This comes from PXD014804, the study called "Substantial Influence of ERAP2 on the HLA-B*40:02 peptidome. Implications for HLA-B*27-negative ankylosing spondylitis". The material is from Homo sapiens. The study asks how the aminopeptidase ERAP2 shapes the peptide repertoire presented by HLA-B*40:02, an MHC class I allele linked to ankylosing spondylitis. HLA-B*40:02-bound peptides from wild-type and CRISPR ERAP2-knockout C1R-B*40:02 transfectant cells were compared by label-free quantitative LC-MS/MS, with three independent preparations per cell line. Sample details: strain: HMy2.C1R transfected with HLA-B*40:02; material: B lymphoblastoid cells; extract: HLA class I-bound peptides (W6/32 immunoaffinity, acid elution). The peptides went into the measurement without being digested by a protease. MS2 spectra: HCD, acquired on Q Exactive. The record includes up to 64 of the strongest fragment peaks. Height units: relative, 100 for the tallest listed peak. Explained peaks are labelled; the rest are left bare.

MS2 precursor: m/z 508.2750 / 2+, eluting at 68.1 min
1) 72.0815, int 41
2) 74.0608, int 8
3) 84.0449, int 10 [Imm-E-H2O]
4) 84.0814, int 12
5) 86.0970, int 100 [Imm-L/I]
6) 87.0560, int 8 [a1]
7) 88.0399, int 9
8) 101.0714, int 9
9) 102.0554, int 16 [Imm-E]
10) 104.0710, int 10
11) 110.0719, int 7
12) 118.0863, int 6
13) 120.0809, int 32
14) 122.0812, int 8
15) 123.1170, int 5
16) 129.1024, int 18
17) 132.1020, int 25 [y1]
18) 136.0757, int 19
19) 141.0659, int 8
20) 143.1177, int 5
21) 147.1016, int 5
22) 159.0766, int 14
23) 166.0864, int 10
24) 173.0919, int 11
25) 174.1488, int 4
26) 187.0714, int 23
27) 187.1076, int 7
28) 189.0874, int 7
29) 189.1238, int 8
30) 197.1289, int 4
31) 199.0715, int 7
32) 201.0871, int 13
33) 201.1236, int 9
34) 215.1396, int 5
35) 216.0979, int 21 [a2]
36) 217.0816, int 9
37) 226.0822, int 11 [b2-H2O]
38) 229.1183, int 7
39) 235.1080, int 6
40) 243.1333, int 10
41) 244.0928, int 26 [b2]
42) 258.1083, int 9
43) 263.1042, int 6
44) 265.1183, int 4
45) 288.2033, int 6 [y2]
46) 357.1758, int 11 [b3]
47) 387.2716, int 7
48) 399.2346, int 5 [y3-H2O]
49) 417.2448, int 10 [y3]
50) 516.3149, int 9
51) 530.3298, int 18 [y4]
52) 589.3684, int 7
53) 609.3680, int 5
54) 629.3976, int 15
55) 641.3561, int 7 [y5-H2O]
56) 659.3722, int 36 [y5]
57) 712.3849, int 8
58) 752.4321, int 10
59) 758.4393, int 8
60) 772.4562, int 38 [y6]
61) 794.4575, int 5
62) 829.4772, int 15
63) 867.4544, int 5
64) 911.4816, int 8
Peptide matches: {"NELEIERL": "near certain, 99%"}
Precursor error: +0.9 ppm
Matched intensity: 42%
Cleavages seen: 6 of 7
Protein: Centrosomal protein of 63 kDa (CEP63, Q96MT8)
Position in protein: 223-230
Organism: Homo sapiens
Observed mass: 1014.535 Da
Order not shown by the fragments: N1-E2